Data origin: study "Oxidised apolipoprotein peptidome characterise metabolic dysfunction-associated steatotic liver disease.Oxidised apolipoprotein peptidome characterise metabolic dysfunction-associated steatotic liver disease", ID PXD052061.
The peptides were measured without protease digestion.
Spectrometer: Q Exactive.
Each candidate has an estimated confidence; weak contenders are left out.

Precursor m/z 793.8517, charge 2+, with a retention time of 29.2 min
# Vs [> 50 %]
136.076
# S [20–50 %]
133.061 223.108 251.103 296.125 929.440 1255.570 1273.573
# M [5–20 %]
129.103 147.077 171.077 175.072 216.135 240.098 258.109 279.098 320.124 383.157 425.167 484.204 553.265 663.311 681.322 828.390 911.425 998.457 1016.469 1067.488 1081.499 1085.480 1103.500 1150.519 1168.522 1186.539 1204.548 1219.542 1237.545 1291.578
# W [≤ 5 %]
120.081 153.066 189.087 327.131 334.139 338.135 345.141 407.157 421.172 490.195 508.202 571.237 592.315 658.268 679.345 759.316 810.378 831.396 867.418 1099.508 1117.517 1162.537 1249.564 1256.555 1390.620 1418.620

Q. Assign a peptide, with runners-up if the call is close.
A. SSYSKQFTSSTSYN
Assignment confidence: 99%
Could also be: none in contention

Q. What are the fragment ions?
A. 120.08 (imm(F)); 133.06 (y1+); 136.08 (imm(Y)); 147.08 (a2+); 171.08 (TS-H2O internal); 175.07 (b2+); 189.09 (TS internal); 216.14 (SK internal); 223.11 (SY-CO internal); 251.10 (SY internal); 279.10 (y2-NH3+); 296.13 (y2+); 320.12 (b3-H2O+); 338.14 (b3+); 383.16 (y3+); 407.16 (b4-H2O+); 425.17 (b4+); 484.20 (y4+); 553.27 (b5+); 571.24 (y5+); 658.27 (y6+); 663.31 (b6-H2O+); 681.32 (b6+); 759.32 (y7+); 810.38 (b7-H2O+); 828.39 (b7+); 911.43 (b8-H2O+); 929.44 (b8+); 998.46 (b9-H2O+); 1016.47 (b9+); 1103.50 (b10+); 1162.54 (y10+); 1186.54 (b11-H2O+); 1204.55 (b11+); 1249.56 (y11+); 1273.57 (b12-H2O+); 1291.58 (b12+)

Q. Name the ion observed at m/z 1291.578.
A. Ion b12+ is the peak at m/z 1291.578: the first 12 residues (SSYSKQFTSSTS), charge 1+.

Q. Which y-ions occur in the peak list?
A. y1, y2, y3, y4, y5, y6, y7, y10 and y11.

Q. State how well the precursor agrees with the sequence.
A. Against the calculated m/z of 793.8521, the error is -0.5 ppm.

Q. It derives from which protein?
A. Fibrinogen alpha chain (FGA, P02671), residues 577 to 590.